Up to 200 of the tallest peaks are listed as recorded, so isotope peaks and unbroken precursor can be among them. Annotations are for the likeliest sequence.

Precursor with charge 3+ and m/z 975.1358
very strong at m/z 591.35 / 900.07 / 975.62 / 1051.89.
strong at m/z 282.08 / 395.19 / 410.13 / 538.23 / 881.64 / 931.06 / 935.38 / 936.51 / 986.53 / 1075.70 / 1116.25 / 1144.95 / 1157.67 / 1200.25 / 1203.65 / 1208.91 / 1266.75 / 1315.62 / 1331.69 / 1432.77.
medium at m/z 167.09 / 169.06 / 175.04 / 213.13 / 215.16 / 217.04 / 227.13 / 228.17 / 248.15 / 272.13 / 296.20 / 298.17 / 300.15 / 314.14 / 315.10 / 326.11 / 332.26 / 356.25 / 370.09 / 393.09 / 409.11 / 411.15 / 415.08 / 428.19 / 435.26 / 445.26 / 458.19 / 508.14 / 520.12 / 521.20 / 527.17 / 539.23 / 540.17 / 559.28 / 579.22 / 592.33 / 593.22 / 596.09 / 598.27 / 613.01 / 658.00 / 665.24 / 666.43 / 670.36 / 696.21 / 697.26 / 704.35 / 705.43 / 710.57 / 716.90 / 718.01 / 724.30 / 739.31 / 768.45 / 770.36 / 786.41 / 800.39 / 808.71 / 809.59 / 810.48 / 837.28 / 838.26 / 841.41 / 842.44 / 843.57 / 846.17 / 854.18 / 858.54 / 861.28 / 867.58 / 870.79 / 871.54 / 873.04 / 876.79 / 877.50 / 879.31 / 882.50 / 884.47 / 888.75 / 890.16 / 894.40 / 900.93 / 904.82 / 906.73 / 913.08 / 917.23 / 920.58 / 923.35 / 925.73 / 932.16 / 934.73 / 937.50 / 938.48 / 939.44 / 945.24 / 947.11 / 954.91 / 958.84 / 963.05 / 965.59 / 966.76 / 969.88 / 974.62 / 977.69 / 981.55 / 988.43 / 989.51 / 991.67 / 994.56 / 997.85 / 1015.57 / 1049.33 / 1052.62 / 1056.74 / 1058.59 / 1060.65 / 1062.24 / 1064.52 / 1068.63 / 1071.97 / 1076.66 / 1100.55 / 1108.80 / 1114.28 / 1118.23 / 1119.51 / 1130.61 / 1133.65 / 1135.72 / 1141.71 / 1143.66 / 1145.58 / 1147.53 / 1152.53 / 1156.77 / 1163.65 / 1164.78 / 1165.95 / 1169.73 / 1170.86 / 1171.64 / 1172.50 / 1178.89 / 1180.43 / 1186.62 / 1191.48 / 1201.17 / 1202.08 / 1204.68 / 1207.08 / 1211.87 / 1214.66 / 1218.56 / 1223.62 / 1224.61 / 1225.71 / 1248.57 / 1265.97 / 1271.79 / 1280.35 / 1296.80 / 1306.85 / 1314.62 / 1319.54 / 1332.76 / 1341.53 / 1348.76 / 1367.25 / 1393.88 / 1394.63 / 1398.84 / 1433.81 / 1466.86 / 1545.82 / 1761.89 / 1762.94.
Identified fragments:
y5: 591.35
y24-H3PO4(3+): 900.07
y18(2+): 1051.89
y20(2+): 1144.95
y15(2+): 881.64
y16(2+): 931.06
b6-H3PO4: 538.23
b9: 935.38
y21(2+): 1208.91
y3: 395.19
y19(2+): 1116.25
y9: 1075.70
y10: 1203.65
y11: 1331.69
b5-H3PO4: 410.13
y12: 1432.77
y5 isotope: 592.33
y7: 841.41
y6: 704.35
b5: 508.14
y2: 248.15
b21-H3PO4(2+): 1118.23
b8-H3PO4: 724.30
y15: 1761.89
y10 isotope: 1204.68
y12 isotope: 1433.81
y11 isotope: 1332.76
y13: 1545.82
b11-H3PO4: 1064.52
y9 isotope: 1076.66
y15 isotope: 1762.94
y10-NH3: 1186.62
y9-NH3: 1058.59
b4: 393.09
Plausible peptides: {"AGS[Phospho]PDQGELQVSELTQQSFHLPVFTK": "fairly high, 90%"}
Elemental formula: C126H196N33O45P | Monoisotopic mass: 2922.3801 Da | Precursor error: +1.9 ppm | Intensity explained: 26% | Backbone bonds with an ion: 18 of 25 | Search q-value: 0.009 | From protein: Muscular LMNA-interacting protein (MLIP, Q5VWP3) | Protein positions: 473-498 | Observed mass: 2922.386 Da | Order not shown by the fragments: A1-P4, S12-E13, S18-F19, P22-V23, T25-K26

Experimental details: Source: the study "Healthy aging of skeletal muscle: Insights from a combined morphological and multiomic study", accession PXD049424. Species sampled: Homo sapiens. Protein digestion was performed with trypsin. Acquisition: HCD on Orbitrap Fusion Lumos. Low-resolution MS/MS; allow 0.5 m/z on fragment masses.